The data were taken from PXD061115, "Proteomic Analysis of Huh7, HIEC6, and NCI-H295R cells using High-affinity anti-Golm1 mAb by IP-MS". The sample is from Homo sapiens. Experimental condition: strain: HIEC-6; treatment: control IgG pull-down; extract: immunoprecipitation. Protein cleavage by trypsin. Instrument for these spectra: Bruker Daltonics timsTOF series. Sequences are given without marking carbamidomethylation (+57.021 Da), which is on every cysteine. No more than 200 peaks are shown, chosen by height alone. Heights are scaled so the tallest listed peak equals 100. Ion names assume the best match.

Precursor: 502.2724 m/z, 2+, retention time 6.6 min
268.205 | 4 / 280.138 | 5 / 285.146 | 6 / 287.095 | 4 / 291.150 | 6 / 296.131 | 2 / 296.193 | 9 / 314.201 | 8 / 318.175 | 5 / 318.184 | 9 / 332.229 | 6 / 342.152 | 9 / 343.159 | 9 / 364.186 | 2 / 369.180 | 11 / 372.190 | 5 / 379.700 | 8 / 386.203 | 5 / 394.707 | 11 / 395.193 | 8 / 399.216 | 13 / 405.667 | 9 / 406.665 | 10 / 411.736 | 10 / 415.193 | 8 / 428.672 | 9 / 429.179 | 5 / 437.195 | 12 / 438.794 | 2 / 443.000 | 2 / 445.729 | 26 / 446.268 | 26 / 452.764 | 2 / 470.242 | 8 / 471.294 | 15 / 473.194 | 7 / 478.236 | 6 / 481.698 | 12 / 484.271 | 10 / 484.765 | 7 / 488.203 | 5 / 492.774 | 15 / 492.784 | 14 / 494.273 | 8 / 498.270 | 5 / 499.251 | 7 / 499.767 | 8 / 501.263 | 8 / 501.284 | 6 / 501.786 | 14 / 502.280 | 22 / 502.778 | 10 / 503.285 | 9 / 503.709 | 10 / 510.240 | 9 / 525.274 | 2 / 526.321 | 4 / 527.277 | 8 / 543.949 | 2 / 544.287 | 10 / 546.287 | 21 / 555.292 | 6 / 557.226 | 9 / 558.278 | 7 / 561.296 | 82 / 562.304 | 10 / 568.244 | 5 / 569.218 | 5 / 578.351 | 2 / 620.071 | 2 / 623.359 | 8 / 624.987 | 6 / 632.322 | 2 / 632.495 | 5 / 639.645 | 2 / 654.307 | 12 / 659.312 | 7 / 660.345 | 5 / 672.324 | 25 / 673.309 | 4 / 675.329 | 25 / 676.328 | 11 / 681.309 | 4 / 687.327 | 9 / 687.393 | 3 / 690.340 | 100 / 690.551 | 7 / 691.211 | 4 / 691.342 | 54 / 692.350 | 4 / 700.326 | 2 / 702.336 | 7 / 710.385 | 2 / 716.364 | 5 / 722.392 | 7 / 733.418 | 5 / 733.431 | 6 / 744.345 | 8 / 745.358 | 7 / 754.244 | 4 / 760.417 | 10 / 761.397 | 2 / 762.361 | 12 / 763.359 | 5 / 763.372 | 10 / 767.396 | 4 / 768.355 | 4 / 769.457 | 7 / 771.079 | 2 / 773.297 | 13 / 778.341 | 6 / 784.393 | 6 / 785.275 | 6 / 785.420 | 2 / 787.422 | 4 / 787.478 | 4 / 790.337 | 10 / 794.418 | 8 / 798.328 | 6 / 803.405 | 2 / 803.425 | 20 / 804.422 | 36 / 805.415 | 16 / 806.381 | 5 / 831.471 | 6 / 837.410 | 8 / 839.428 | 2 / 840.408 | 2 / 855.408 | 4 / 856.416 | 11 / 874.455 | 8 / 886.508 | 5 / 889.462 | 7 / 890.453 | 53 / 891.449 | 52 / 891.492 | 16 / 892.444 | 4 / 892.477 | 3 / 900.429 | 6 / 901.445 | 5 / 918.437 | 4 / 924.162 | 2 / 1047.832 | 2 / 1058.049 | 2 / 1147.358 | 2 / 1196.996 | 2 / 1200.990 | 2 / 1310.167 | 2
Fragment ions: b(3)-H2O 296.193 | b(3) 314.201 | y(3) 332.229 | y(9)^2 445.729 | y(5) 446.268 | b(5) 558.278 | y(6) 561.296 | y(6) isotope 562.304 | b(7)-H2O 654.307 | b(7) 672.324 | y(7)-NH3 673.309 | y(7) 690.340 | y(7) isotope 691.342 | y(7) 2nd isotope 692.350 | y(8)-H2O 785.420 | y(8) 803.425 | b(9)-H2O 839.428 | b(9)-NH3 840.408 | y(9) 890.453 | y(9) isotope 891.449 | y(9) 2nd isotope 892.444
Top candidate: LSLEDGGKGK
Match confidence: high
Mods: none; Calculated monoisotopic mass: 1002.5346 Da; Precursor mass error: -4.3 ppm; Share of listed intensity explained: 36%; Cleavages seen: 6 of 9; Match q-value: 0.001; From protein: Pericentrin (PCNT, O95613); Protein positions: 2043-2052; Precursor neutral mass: 1002.530 Da